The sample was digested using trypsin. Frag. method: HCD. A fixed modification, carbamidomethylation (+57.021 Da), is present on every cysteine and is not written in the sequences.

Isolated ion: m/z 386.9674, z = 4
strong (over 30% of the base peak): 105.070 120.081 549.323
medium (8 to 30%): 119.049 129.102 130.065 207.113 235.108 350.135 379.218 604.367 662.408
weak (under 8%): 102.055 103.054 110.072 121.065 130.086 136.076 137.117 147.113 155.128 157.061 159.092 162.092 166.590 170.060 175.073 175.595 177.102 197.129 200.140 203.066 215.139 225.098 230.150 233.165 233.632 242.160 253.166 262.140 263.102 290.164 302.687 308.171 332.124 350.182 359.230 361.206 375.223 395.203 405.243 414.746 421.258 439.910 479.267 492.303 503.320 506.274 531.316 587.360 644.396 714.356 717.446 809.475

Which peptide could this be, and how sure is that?
NLRWEELTKLDK (99%)

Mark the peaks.
129.102 is y1-H2O, 604.367 is y5, 375.223 is y3, 414.746 is y7-H2O++, 147.113 is y1, 159.092 is immonium W, 262.140 is y2, 130.086 is y1-NH3, 102.055 is immonium E, 350.182 is b5++, 479.267 is y8-H2O++, 503.320 is y4, 302.687 is y5++, 359.230 is y6++, 200.140 is a2, 717.446 is y6, 439.910 is y10+++